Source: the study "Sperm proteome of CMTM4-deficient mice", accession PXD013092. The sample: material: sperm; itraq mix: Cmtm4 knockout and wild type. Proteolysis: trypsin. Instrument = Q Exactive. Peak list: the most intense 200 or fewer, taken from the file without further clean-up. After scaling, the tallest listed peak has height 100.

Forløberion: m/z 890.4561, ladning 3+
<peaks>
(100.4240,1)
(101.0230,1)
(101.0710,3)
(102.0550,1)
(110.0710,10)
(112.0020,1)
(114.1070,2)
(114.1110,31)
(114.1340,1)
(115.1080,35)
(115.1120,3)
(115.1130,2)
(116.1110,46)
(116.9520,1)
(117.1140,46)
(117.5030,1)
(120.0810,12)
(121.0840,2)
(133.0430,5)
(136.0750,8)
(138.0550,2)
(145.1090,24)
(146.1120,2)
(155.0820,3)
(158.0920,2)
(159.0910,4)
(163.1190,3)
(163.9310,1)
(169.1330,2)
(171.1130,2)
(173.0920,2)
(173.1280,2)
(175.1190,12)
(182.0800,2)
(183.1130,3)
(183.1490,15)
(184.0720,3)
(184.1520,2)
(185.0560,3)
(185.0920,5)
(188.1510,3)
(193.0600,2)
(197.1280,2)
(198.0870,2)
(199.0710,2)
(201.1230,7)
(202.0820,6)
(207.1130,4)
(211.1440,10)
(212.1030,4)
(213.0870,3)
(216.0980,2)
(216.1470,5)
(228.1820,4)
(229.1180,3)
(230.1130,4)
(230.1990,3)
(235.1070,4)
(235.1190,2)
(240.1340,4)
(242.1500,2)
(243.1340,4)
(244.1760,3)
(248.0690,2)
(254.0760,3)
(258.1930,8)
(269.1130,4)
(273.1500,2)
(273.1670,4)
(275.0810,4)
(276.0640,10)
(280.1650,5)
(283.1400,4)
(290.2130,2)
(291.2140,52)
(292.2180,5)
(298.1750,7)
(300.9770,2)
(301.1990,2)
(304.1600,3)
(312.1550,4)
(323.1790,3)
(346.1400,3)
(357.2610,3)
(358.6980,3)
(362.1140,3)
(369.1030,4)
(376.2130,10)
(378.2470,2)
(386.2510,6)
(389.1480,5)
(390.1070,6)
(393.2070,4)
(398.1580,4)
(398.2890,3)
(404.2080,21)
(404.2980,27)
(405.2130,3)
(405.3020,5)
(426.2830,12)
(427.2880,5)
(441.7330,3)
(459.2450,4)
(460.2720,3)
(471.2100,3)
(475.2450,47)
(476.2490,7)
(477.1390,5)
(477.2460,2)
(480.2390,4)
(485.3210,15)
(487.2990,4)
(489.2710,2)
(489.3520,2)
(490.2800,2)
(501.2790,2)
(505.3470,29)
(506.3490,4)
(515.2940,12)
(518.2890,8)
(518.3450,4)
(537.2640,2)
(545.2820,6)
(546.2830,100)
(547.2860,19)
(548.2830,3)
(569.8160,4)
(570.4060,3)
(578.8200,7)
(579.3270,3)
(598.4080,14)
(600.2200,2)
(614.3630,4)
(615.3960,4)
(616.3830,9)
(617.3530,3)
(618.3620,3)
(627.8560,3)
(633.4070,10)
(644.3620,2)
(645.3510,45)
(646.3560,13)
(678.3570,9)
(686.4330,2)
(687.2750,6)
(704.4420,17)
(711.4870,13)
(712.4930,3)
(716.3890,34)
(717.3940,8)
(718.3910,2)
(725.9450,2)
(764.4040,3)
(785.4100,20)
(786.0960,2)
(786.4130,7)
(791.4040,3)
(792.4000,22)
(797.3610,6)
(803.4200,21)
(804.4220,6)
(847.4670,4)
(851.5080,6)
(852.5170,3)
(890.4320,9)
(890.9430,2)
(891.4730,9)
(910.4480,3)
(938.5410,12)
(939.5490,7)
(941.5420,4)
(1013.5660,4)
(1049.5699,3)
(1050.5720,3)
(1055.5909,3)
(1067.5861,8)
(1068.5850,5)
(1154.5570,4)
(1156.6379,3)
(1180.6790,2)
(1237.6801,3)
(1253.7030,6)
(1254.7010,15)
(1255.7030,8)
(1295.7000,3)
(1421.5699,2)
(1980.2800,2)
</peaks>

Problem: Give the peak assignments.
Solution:
ion	m/z
y1	291.2140
y2	404.2980
y3	505.3470
y4	633.4070
y5	704.4420
y6	851.5080
y7	938.5410
y8	1067.5861
y9	1180.6790
y10	1295.7000
b1	216.1470
b2	273.1670
b3	404.2080
b4	475.2450
b5	546.2830
b6	645.3510
b7	716.3890
b8	803.4200
b10	1013.5660
y4-H2O	615.3960
y4-NH3	616.3830
y5-H2O	686.4330
y8-H2O	1049.5699
b8-H2O	785.4100
a1	188.1510
a3	376.2130
a5	518.2890
a6	617.3530
internal AV	171.1130
internal IS-CO	173.1280
internal IS-H2O	183.1130
internal PI-CO	183.1490
internal SN-H2O	184.0720
internal SP	185.0920
internal IS	201.1230
internal SN	202.0820
internal SF-CO	207.1130
internal PI	211.1440
internal QT-H2O	212.1030
internal DL	229.1180
internal QT	230.1130
internal SF	235.1070
internal AAV	242.1500
internal LE	243.1340
internal C[+57.0215]D-CO	248.0690
internal NC[+57.0215]	275.0810
internal C[+57.0215]D	276.0640
internal SPI-H2O	280.1650
internal SPI	298.1750
internal SNC[+57.0215]	362.1140
internal C[+57.0215]DL	389.1480
internal NC[+57.0215]D	390.1070
internal SNC[+57.0215]D	477.1390
internal PISNC[+57.0215]D	687.2750
immonium Q	101.0710
immonium E	102.0550
immonium F	120.0810
immonium C(cam)	133.0430
whole tag	145.1090
tag reporter	114.1070
tag reporter	114.1110
tag reporter	115.1080
tag reporter	115.1120
tag reporter	115.1130
tag reporter	116.1110
tag reporter	117.1140
immonium F 13C	121.0840
whole tag 13C	146.1120
internal PI-CO 13C	184.1520
y1 13C	292.2180
b3 13C	405.2130
y2 13C	405.3020
b4 13C	476.2490
y3 13C	506.3490
b5 13C	547.2860
a6 13C	618.3620
b6 13C	646.3560
b7 13C	717.3940
b7 13C2	718.3910
b8-H2O 13C	786.4130
b8 13C	804.4220
y6 13C	852.5170
y7 13C	939.5490
y8-H2O 13C	1050.5720
y8 13C	1068.5850

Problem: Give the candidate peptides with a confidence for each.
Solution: [+144.1021]-AGMAAVASPISNC[+57.0215]DLESFAQTLK[+144.1021], probability 0.99

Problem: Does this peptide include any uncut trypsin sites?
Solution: Zero.

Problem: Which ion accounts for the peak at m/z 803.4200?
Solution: m/z 803.4200 = b8; the first 8 residues (AGMAAVAS), charge 1+.

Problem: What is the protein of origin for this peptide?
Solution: Long-chain fatty acid transport protein 4 (Slc27a4, Q91VE0), residues 548 to 570.